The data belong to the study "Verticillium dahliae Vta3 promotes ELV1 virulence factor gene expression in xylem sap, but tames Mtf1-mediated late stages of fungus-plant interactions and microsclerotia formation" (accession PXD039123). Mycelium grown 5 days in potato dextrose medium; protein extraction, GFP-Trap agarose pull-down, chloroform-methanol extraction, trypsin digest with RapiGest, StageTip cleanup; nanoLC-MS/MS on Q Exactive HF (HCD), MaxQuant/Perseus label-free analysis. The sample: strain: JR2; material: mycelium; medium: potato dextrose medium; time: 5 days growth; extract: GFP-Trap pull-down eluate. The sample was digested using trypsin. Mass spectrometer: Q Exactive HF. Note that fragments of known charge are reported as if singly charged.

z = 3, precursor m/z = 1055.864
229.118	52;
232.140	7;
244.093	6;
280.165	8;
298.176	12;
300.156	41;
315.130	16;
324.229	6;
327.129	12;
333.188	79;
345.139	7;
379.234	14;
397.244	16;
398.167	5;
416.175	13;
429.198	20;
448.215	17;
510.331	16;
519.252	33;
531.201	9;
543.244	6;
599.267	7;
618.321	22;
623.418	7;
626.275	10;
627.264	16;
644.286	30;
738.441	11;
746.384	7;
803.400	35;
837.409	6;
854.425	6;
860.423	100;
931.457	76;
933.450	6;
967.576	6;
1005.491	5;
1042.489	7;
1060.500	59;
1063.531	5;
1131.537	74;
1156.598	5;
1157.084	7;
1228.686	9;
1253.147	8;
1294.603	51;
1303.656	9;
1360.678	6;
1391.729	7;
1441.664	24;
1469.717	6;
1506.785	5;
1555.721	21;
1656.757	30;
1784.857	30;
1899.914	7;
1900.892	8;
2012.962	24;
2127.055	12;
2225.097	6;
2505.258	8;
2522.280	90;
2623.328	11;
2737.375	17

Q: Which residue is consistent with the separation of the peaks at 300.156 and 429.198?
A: The residue matching the gap of 129.042 is glutamate (E), residue mass 129.043.

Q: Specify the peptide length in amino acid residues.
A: Its length is 30 residues.

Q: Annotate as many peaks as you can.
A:
229.118 → b2
232.140 → y2
244.093 → int(EN)
280.165 → int(PIS-18)
298.176 → int(PIS)
300.156 → b3
315.130 → int(AEN)
327.129 → int(ENT-18)
333.188 → y3
345.139 → int(ENT)
397.244 → int(PISV)
416.175 → int(AENT)
429.198 → b4
448.215 → y4
510.331 → int(PISVI)
519.252 → y5
543.244 → b5
618.321 → y6
626.275 → b6-18
627.264 → b6-17
644.286 → b6
746.384 → y7
803.400 → y8
854.425 → b8
860.423 → y9
931.457 → y10
1042.489 → y11-18
1060.500 → y11
1063.531 → y20^2+
1131.537 → y12
1294.603 → y13
1303.656 → y25-17^2+
1360.678 → y26-17^2+
1441.664 → y14
1555.721 → y15
1656.757 → y16
1784.857 → y17
2012.962 → y19
2505.258 → y24-17
2522.280 → y24
2623.328 → y25
2737.375 → y26

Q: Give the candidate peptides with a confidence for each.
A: DIAENTPISVILDKTNFYAEAGGQVADTGR
Reliability: secure